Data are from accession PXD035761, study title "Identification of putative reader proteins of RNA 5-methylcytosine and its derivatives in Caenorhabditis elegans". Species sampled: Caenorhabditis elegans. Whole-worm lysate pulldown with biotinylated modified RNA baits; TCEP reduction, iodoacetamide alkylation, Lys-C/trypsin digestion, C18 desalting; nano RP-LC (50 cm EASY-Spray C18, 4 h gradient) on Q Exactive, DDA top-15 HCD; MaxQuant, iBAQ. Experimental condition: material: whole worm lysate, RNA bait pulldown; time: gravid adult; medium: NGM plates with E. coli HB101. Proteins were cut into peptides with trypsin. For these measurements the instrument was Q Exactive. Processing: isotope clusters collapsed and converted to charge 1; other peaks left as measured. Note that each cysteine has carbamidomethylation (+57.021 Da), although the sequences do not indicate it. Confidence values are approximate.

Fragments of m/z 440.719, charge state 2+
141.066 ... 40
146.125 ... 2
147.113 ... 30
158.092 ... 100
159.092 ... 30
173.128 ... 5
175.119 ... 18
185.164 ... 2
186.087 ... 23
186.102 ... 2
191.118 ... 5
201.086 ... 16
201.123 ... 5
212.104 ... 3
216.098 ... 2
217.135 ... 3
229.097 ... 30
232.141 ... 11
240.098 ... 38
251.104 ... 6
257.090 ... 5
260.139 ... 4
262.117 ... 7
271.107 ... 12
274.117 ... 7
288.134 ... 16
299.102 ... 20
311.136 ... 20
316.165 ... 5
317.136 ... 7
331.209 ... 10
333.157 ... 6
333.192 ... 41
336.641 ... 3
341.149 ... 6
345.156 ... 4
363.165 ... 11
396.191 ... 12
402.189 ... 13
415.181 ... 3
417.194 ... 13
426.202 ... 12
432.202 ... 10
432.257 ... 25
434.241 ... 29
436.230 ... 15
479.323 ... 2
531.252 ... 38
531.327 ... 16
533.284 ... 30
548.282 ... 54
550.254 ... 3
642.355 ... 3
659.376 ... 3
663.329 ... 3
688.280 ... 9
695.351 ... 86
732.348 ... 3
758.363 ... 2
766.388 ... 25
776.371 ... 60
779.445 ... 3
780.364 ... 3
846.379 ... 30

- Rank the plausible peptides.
  1. NAFNTWK (prob. 0.99)

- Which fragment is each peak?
  147.113 y1, 158.092 a2, 159.092 imm W, 186.087 b2, 216.098 NT internal, 260.139 TW-28 internal, 262.117 FN internal, 288.134 TW internal, 316.165 y2-17, 333.157 b3, 333.192 y2, 345.156 FNT-18 internal, 363.165 FNT internal, 432.202 parent-17(2+), 434.241 y3, 531.252 y4-17, 548.282 y4, 695.351 y5, 766.388 y6

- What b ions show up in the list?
  b2 and b3.

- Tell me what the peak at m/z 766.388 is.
  That's y6 at m/z 766.388, in other words the last 6 residues (AFNTWK), charge 1+.

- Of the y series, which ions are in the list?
  y1, y2, y3, y4, y5 and y6.

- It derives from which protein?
  Probable methylmalonate-semialdehyde/malonate-semialdehyde dehydrogenase [acylating], mitochondrial (alh-8, P52713), residues 78 to 84.